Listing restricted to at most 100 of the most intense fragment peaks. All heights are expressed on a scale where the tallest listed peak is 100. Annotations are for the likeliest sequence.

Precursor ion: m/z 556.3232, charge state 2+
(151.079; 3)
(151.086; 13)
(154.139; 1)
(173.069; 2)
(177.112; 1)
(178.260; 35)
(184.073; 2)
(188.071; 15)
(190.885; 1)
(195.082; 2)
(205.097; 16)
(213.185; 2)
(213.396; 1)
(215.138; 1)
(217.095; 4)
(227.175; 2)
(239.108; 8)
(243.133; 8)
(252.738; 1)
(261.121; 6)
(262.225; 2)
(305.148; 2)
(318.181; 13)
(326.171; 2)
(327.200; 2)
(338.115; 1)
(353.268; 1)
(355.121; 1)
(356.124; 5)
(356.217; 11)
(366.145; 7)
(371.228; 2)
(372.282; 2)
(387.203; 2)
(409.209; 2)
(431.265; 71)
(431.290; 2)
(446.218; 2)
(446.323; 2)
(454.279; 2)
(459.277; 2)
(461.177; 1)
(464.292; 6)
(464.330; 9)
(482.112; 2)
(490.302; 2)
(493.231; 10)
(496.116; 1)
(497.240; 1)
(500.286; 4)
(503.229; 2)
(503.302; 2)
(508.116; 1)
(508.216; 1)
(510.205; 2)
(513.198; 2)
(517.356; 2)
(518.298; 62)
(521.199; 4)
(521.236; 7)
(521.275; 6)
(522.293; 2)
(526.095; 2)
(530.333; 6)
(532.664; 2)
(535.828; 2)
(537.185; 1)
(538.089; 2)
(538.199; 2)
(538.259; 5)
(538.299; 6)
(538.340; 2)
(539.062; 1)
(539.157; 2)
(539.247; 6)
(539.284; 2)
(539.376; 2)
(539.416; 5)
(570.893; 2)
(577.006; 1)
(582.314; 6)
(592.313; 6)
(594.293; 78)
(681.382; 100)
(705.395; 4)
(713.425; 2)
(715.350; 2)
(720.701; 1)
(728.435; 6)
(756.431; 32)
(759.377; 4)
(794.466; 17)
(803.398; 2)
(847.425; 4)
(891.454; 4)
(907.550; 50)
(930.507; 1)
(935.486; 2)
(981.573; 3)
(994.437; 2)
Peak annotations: [(205.097, "y1 +W"), (318.181, "y2 +L"), (431.265, "y3 +L"), (530.333, "y4 +V"), (756.431, "y6 +PE"), (243.133, "b2 +IE"), (356.217, "b3 +I"), (582.314, "b5 +PE"), (681.382, "b6 +V"), (794.466, "b7 +L"), (907.550, "b8 +L"), (215.138, "a2"), (227.175, "internal LL"), (326.171, "internal PEV")]
Proposed peptides:
1. IEIPEVLLW 99%
Formula: C55H86N10O14
Calculated monoisotopic mass: 1110.6325 Da
Error: -0.6 ppm
Bond coverage: 6 of 8
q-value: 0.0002
Organism: Homo sapiens
Probably co-isolated: SFPFILLNY, 2+, precursor 557.30. Ions: y3 409.209, y4 522.293, b5 592.313, b6 705.395

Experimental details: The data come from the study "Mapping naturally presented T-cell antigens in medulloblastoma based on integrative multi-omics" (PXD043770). Origin (species): Homo sapiens. Sample conditions: material: brain tumor tissue; clinical group: medulloblastoma; extract: HLA class I immunoprecipitation (W6/32). Enzyme: none (no digestion step). Acquisition: CID on Orbitrap Fusion Lumos.